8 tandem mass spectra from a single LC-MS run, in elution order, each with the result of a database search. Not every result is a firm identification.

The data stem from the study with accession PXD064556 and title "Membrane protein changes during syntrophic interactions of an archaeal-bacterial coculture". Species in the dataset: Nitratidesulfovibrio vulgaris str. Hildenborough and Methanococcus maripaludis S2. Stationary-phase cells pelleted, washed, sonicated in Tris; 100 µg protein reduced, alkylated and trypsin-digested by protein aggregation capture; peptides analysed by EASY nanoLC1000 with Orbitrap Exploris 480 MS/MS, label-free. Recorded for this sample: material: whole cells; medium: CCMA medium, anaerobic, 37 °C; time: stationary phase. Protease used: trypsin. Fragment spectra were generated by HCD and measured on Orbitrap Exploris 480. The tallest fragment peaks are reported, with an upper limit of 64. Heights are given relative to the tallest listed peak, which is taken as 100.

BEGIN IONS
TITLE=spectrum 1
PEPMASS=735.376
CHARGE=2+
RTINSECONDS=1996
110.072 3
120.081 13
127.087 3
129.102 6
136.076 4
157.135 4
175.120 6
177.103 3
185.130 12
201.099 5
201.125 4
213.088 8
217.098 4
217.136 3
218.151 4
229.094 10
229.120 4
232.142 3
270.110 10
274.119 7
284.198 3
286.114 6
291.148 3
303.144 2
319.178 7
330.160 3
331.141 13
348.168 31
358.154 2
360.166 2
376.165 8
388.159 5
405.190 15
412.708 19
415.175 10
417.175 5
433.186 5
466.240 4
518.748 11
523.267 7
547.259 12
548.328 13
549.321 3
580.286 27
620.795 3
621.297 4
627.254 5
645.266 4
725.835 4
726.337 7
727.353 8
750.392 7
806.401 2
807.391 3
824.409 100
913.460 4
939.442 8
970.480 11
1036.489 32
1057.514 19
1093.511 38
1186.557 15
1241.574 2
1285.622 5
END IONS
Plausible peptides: {"LAVESGYW[Oxidation]PLYR": "medium"}
Identified fragments:
imm Y	136.08
a2	157.14
y1	175.12
b2	185.13
b3	284.20
y5	750.39
y6	913.46
y7	970.48
y8	1057.51
y9	1186.56
y10	1285.62

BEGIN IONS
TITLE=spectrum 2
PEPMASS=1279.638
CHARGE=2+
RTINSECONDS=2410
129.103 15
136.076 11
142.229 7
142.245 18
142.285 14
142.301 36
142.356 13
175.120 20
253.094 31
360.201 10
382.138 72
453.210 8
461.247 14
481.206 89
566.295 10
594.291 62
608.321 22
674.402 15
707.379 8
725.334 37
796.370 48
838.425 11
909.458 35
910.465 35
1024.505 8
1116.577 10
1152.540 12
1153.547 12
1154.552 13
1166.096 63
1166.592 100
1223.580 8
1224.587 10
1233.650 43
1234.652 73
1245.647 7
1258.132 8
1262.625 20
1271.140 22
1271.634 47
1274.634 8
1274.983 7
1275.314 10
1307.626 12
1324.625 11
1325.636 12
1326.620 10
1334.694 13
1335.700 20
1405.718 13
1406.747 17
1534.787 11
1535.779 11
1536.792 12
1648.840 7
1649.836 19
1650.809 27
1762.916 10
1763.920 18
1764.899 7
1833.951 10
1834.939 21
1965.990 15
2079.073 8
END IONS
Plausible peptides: {"DHEVIMALNEATPQVAMVFTGQR via the M+1 peak": "high"}
Identified fragments:
y1	175.12
b2	253.09
y3	360.20
b3	382.14
a4	453.21
y4	461.25
b4	481.21
a5	566.30
b5	594.29
y5	608.32
b6	725.33
b7	796.37
y7	838.43
b8	909.46
b8 13C	910.47
b10	1152.54
b10 13C	1153.55
b10 13C2	1154.55
b11	1223.58
b11 13C	1224.59
y11	1233.65
y11 13C	1234.65
b12	1324.63
b12 13C	1325.64
y12	1334.69
y12 13C	1335.70
y13	1405.72
y14	1534.79
y14 13C	1535.78
y14 13C2	1536.79

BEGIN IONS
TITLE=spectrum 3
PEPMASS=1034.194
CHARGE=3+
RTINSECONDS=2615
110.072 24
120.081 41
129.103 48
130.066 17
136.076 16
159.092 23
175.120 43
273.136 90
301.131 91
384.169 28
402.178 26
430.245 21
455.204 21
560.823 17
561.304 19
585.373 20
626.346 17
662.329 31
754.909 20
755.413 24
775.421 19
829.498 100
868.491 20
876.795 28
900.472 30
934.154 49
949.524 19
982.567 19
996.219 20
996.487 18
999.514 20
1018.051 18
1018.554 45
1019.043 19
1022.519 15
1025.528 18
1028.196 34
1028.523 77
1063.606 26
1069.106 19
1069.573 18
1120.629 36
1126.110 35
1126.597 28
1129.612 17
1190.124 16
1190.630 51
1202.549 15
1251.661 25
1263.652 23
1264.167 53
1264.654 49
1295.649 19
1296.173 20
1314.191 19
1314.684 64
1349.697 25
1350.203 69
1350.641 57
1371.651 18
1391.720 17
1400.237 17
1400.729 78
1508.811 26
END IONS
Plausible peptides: {"NWTATFENTHYLIGTVMGPHPFPTIVR via the M+1 peak": "low", "NWTATFEN[Deamidated]THYLIGTVMGPHPFPTIVR": "low"}
Either deamidation, or the instrument picked a heavier isotope.
Identified fragments (first sequence):
imm H	110.07
imm F	120.08
imm Y	136.08
imm W	159.09
y1	175.12
a2	273.14
b2	301.13
b3-H2O	384.17
b3	402.18
b4-H2O	455.20
y10^2	560.82
y5	585.37
y11^2	626.35
y14^2	754.91
y14^2 13C	755.41
y7	829.50
y17^2	949.52
y18^2	1018.05
y18^2 13C	1018.55
prec-NH3^3	1028.20
prec-NH3^3 13C	1028.52
y9	1063.61
y10	1120.63
y21^2	1190.12
y21^2 13C	1190.63
y11	1251.66
y22^2	1263.65
y23^2	1314.19
y23^2 13C	1314.68
y24^2	1349.70
y24^2 13C	1350.20
y25-NH3^2	1391.72
y25^2	1400.24
y25^2 13C	1400.73
y14	1508.81

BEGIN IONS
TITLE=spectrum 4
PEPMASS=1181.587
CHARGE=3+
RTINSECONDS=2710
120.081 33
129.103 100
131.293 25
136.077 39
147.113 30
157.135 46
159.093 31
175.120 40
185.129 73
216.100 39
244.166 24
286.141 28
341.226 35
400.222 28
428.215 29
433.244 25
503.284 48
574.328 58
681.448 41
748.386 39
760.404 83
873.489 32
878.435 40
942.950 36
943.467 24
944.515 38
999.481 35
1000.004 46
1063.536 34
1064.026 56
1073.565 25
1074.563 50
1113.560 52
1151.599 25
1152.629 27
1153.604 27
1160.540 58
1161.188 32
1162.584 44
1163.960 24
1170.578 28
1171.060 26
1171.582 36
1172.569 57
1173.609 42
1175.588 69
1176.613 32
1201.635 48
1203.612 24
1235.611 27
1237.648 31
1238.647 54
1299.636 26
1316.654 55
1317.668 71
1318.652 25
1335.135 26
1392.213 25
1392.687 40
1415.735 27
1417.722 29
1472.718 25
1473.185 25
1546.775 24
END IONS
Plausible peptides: {"ALLGDKGGAQ[Deamidated]YYKEMEELEVDQEALWANIEK via the M+1 peak": "medium", "ALLGDKGGAQYYKEMEELEVDQEALWANIEK via the M+2 peak": "very low"}
Either deamidation, or the instrument picked a heavier isotope.
Identified fragments (first sequence):
y1-H2O	129.10
imm Y	136.08
y1	147.11
a2	157.14
imm W	159.09
b2	185.13
int(LGD)	286.14
int(ANIE)	428.22
y4	503.28
y5	574.33
b14^2	748.39
y6	760.40
y7	873.49
b16^2	878.44
b17^2	942.95
y8	944.52
b18^2	999.48
b19^2	1064.03
y9	1073.57
y9 13C	1074.56
b20^2	1113.56
b21^2	1171.06
prec-NH3^3	1175.59
y10	1201.64
y11-NH3	1299.64
y11	1316.65
y11 13C	1317.67
b24^2	1335.14
y12	1415.74
y25^2	1472.72

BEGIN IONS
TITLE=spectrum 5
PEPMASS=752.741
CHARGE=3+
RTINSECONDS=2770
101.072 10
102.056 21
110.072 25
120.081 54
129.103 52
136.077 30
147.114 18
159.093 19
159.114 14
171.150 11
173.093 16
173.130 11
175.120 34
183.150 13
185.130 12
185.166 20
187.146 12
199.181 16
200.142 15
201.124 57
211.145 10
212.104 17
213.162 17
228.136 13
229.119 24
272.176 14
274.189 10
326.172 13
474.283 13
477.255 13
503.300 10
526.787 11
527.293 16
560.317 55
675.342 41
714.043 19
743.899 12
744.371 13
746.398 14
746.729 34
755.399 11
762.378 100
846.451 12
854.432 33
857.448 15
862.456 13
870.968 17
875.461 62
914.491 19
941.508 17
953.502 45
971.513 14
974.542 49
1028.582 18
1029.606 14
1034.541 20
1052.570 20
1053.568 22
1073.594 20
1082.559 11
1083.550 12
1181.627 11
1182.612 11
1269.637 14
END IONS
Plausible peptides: {"DLPLSLNEAEVVVLSDGTQVR via the M+2 peak": "high"}
Identified fragments:
imm Q	101.07
imm E	102.06
y1	175.12
int(LP-CO)	183.15
int(VL-CO)	185.17
int(LN-CO)	200.14
a2	201.12
int(LP)	211.15
int(VL)	213.16
int(LN)	228.14
b2	229.12
y2	274.19
b3	326.17
y4	503.30
y5	560.32
y6	675.34
y7-H2O	744.37
prec-NH3^3	746.40
prec-NH3^3 13C	746.73
y7	762.38
y8-H2O	857.45
y8	875.46
b9	953.50
y9	974.54
y10	1073.59

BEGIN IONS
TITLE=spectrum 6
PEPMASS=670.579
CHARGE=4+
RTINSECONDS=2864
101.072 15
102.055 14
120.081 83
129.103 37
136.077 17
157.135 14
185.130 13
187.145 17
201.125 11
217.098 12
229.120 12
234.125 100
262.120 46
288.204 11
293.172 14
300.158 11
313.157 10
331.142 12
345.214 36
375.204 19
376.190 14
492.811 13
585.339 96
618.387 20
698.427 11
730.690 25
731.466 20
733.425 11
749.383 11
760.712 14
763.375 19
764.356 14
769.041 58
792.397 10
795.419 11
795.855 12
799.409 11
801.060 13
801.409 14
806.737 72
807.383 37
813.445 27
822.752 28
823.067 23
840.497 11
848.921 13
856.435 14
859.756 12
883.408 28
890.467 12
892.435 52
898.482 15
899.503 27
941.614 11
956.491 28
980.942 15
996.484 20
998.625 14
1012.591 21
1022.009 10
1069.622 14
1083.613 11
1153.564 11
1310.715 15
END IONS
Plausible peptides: {"NFIDFMKSAEGQALVQEAGFIPTK and a calcium ion in place of two protons (+37.947 Da), position not fixed by the fragments": "low"}
Identified fragments:
imm Q	101.07
imm E	102.06
imm F	120.08
y1-H2O	129.10
int(AL-CO)	157.14
int(AL)	185.13
int(ID-CO)	201.13
int(ID)	229.12
a2	234.13
b2	262.12
y3	345.21
b3	375.20
int(FID)	376.19
y20^3	730.69
y7	733.43
y21^3	769.04
b14^2	795.86
y22^3	806.74
y16^2	848.92
y17^2	892.44
y18^2	956.49
y19^2	1022.01

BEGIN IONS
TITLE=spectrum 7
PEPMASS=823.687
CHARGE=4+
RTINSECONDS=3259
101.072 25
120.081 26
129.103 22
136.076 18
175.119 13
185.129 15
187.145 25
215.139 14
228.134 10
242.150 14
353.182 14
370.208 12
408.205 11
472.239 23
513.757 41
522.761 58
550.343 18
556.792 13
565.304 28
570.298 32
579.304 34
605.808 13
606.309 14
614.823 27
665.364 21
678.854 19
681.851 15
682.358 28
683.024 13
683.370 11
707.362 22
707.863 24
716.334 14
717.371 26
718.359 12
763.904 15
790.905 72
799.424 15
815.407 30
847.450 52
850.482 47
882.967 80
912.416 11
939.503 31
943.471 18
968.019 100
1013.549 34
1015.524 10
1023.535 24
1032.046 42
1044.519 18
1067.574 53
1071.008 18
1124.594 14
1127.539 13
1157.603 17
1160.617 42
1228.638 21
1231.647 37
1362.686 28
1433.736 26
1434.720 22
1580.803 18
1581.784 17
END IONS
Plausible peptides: {"TGKEHYVQTLAQGLALFAMAFYGKDIVYR via the M+1 peak": "high"}
Identified fragments:
imm Q	101.07
imm F	120.08
imm Y	136.08
y1	175.12
int(LA)	185.13
int(TL-CO)	187.15
int(TL)	215.14
int(VQ)	228.13
int(GLA)	242.15
int(LAQG)	370.21
b7^2	408.21
b8^2	472.24
b9-H2O^2	513.76
b9^2	522.76
y4	550.34
y14^3	565.30
b10-H2O^2	570.30
b10^2	579.30
b11-NH3^2	606.31
b11^2	614.82
y5	665.36
b12^2	678.85
y11^2	681.85
y11^2 13C	682.36
b13^2	707.36
b13^2 13C	707.86
b6	716.33
y12^2	717.37
b14^2	763.90
y13^2	790.91
b15^2	799.42
b7	815.41
y14^2	847.45
y7	850.48
y15^2	882.97
y16^2	939.50
b8	943.47
y17^2	968.02
y8	1013.55
y18-NH3^2	1023.54
y18^2	1032.05
b9	1044.52
y19^2	1067.57
b10	1157.60
y9	1160.62
b11	1228.64
y10	1231.65
y11	1362.69
y12	1433.74
y13	1580.80

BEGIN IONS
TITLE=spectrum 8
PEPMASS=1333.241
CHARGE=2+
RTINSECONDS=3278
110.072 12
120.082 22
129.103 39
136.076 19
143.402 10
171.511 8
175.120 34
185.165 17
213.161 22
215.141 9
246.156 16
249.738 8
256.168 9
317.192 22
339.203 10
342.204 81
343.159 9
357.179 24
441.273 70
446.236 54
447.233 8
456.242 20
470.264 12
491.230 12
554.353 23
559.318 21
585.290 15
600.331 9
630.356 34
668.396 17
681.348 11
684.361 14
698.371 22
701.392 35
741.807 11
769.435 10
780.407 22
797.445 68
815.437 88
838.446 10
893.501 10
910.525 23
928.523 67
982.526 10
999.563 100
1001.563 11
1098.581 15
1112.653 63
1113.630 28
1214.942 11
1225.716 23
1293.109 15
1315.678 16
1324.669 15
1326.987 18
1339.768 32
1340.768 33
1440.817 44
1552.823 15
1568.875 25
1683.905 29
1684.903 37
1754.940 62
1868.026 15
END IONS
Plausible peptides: {"VIEVINEIADQTNLLALNAAIEAAR via the M+1 peak": "high"}
Identified fragments:
y1	175.12
a2	185.17
b2	213.16
y2	246.16
int(AAI)	256.17
y3	317.19
b3	342.20
int(INE)	357.18
b4	441.27
y4	446.24
int(EVIN)	456.24
int(INEI)	470.26
b5	554.35
y5	559.32
y6	630.36
b6	668.40
y7-NH3	684.36
y7	701.39
b7-NH3	780.41
b7	797.45
y8	815.44
b8-NH3	893.50
b8	910.53
y9	928.52
y10-NH3	982.53
y10	999.56
y11	1112.65
y12	1225.72
y13	1339.77
y13 13C	1340.77
y14	1440.82
b14	1552.82
y15	1568.88
y16	1683.91
y16 13C	1684.90
y17	1754.94
y18	1868.03